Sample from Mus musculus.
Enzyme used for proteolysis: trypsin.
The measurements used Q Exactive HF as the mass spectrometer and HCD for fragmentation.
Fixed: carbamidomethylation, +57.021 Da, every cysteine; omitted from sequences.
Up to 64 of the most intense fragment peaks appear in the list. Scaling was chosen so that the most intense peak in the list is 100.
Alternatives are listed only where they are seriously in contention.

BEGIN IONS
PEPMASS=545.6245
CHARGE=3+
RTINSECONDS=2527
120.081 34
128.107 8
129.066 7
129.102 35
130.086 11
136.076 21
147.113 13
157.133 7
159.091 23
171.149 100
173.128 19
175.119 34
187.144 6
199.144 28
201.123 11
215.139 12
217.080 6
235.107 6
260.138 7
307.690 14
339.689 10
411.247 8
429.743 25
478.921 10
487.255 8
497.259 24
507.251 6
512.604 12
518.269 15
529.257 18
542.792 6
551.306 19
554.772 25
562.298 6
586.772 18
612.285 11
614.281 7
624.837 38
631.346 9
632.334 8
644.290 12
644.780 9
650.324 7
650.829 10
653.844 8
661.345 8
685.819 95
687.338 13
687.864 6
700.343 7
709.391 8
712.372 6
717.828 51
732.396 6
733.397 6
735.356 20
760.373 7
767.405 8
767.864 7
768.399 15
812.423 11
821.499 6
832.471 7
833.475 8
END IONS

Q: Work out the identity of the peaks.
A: imm F = 120.081 | imm W = 159.091 | a2 = 173.128 | y1 = 175.119 | b2 = 201.123 | y7^2 = 429.743 | y11^3 = 478.921 | y8^2 = 487.255 | y12^3 = 512.604 | y9-NH3^2 = 542.792 | y9^2 = 551.306 | y10^2 = 624.837 | y12^2 = 768.399

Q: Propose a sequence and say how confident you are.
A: VTWFKDGVEIERR 99%